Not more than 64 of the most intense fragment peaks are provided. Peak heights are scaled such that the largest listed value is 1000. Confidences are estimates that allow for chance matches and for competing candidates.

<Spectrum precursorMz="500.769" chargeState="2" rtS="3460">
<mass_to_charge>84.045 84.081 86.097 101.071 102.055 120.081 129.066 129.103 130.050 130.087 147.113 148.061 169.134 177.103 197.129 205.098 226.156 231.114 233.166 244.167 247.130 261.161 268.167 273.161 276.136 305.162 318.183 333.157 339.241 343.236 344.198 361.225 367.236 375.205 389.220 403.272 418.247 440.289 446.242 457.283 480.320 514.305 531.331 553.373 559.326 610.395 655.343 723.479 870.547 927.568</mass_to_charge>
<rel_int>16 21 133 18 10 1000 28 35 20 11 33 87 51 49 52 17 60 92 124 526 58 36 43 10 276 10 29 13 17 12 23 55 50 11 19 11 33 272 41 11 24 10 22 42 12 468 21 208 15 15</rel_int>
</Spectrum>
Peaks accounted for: imm(L/I) (86.10), y(1) (148.06), y(2) (247.13), b(6) (655.34), y(1)-H2O (130.05), a(1) (101.07), imm(E-H2O) (84.05), imm(E) (102.06)
First choice: QNDILAVVE
Match confidence: 0.90
Modified residues: none | Elemental formula: C43H73N11O16 | Calculated monoisotopic mass: 999.5237 Da | Matched intensity: 9% | Bond coverage: 3 of 8 | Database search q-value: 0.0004 | Residues whose order the peaks leave open: Q1-A6
Probable co-eluting peptide: AGFLGIPVPK, charge 2, m/z 499.81; its peaks: b(2) (129.07), y(1) (147.11), y(2) (244.17), b(3) (276.14), y(3) (343.24), b(4) (389.22), y(4) (440.29), b(5) (446.24), y(5) (553.37), b(6) (559.33), y(6) (610.40), y(7) (723.48), y(8) (870.55), y(9) (927.57)

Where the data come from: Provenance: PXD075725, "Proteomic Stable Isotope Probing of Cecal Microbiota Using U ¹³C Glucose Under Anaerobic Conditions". Sample details: organism: mouse cecal microbiota; treatment: 100% U-13C glucose labelling; medium: deoxygenated M9 medium with 0.3 g/L sodium thioglycolate; setting: anaerobic incubation. The digesting enzyme was trypsin. Spectra were recorded on Orbitrap Fusion Lumos using HCD fragmentation.